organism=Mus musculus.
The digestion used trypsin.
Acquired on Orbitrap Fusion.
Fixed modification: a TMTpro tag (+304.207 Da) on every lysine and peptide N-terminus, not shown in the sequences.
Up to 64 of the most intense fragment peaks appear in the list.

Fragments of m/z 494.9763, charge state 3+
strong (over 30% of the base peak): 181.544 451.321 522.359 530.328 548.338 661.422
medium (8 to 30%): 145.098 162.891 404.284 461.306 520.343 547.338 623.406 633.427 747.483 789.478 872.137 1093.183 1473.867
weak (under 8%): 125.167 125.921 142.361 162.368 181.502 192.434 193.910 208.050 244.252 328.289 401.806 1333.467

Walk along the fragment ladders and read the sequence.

Since the precursor at m/z 494.9763 has charge 3+, its neutral mass is 1481.907 Da.

The y series is read from the C-terminus and starts from water plus a proton (19.018):
y1 451.321: +432.303 = K(+304.21)
y2 522.359: +71.038 = A
y3 623.406: +101.047 = T
The whole peptide (MH+) lies 859.51 above the last y ion, matching a gap, left open

The b ladder begins at 1.007 (a proton) and is read from the N-terminus:
b1 404.284: +403.277 = V with the terminal +304.21
b2 461.306: +57.022 = G
b3 548.338: +87.032 = S
b4 661.422: +113.084 = L/I
b5 789.478: +128.056 = Q

b 789.478 plus y 623.406 differs from the neutral mass plus two protons by 71.04 = A

The matched sequence, VGSLQATAK, has a theoretical mass of 1481.906 Da. Note that the steps do not separate L from I.

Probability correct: 99%
Assignments: 548.338 is b3, 451.321 is y1, 522.359 is y2, 530.328 is b3-H2O, 661.422 is b4, 623.406 is y3, 461.306 is b2, 404.284 is b1, 633.427 is a4, 520.343 is a3, 789.478 is b5